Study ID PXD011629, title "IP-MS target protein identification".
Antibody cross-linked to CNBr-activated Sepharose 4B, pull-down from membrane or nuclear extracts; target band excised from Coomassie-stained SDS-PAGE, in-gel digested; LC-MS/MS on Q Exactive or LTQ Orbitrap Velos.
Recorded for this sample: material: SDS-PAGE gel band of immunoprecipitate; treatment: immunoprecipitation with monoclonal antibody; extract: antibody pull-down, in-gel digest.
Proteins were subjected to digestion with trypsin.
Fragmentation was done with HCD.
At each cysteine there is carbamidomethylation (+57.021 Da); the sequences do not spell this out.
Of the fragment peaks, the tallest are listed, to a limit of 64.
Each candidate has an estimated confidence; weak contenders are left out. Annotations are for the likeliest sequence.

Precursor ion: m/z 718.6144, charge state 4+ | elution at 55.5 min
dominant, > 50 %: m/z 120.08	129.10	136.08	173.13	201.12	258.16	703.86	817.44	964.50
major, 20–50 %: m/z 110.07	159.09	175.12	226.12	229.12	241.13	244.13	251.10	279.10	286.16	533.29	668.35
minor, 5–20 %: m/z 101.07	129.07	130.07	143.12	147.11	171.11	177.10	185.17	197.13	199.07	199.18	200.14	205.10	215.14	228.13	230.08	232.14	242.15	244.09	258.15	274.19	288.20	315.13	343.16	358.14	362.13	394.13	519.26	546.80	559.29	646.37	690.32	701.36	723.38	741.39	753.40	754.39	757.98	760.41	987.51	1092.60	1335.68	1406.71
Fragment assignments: 101.07 = internal-AG-28, 120.08 = imm. F, 129.07 = internal-AG, 136.08 = imm. Y, 143.12 = internal-VA-28, 159.09 = imm. W, 171.11 = internal-VA, 173.13 = internal-VT-28, 175.12 = y(1), 177.10 = internal-FG-28, 200.14 = internal-NI-28, 201.12 = internal-VT, 205.10 = internal-FG, 228.13 = internal-NI, 229.12 = internal-LD, 244.09 = internal-GAD, 244.13 = internal-DK, 251.10 = internal-DY-28, 258.16 = a(2), 274.19 = y(2), 279.10 = internal-DY, 286.16 = b(2), 315.13 = internal-AGAD, 394.13 = internal-DYD, 533.29 = y(4), 546.80 = y(9)^2+, 559.29 = b(5), 646.37 = y(5), 668.35 = y(12)^2+, 703.86 = y(13)^2+, 741.39 = b(7)-18, 753.40 = y(14)^2+, 760.41 = y(6), 817.44 = y(7), 964.50 = y(8), 987.51 = b(9), 1092.60 = y(9), 1335.68 = y(12), 1406.71 = y(13)
Top hit: WVTTASLLDYDTVAGADKFGNICVVR, 99%
Mods: only the fixed ones
Chemical formula: C128H199N33O40S
Precursor error: +0.4 ppm
Cleavages seen: 14 of 25
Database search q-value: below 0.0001
From protein: Splicing factor 3B subunit 3 (SF3B3, Q15393)
Position in protein: 1032-1057
Measured neutral mass: 2870.428 Da